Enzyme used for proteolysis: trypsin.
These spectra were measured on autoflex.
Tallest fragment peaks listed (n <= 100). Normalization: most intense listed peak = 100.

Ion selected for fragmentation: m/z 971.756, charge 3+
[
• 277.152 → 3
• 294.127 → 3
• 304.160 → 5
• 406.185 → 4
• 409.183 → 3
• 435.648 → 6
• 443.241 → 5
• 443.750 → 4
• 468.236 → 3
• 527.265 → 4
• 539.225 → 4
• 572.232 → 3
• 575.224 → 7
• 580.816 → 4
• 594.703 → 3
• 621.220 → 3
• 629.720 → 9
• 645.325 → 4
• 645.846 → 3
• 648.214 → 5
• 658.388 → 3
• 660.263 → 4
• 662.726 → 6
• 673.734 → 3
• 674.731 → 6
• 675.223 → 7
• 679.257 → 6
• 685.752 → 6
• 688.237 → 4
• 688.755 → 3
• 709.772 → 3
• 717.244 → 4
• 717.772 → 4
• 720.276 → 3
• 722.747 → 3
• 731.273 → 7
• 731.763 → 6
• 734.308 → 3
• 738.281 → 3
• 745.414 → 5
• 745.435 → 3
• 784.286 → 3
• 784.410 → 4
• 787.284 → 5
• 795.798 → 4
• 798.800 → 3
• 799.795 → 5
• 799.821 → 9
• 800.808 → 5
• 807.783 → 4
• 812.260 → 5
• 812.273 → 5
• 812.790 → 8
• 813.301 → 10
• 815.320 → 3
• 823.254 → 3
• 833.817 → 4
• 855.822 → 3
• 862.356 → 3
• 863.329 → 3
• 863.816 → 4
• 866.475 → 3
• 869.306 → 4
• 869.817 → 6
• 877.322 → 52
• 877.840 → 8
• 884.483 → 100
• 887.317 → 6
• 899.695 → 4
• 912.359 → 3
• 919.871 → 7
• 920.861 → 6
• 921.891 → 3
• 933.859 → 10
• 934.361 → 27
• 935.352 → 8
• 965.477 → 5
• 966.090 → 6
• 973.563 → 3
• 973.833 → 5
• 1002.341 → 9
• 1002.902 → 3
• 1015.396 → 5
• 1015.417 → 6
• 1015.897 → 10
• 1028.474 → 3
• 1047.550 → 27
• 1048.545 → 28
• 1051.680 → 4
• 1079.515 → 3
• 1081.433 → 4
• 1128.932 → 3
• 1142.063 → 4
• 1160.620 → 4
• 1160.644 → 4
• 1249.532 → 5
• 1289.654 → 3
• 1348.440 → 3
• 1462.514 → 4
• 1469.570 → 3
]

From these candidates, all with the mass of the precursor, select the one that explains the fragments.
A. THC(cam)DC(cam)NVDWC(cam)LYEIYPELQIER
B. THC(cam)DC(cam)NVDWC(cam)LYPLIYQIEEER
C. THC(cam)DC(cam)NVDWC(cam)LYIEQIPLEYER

(A)

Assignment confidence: 0.99
Annotated peaks:
m/z 884.483: y7
m/z 877.322: b13++
m/z 1048.545: y8 M+1
m/z 1047.550: y8
m/z 933.859: b14++
m/z 1015.897: b15++ M+1
m/z 1002.341: b8
m/z 812.790: b12++
m/z 575.224: int(DWC(cam)L)
m/z 731.273: b11++
m/z 887.317: b7
m/z 435.648: b7-NH3++
m/z 966.090: prec-NH3+++
m/z 674.731: b10++
m/z 1015.396: b15++
m/z 304.160: y2
m/z 1249.532: y19-NH3++
m/z 1160.620: y9
m/z 580.816: y9++
m/z 869.306: b7-H2O
m/z 1289.654: y10
m/z 866.475: y7-H2O
m/z 722.747: b11-NH3++
m/z 277.152: int(LY)
m/z 658.388: y5
m/z 1348.440: b10
m/z 594.703: b9++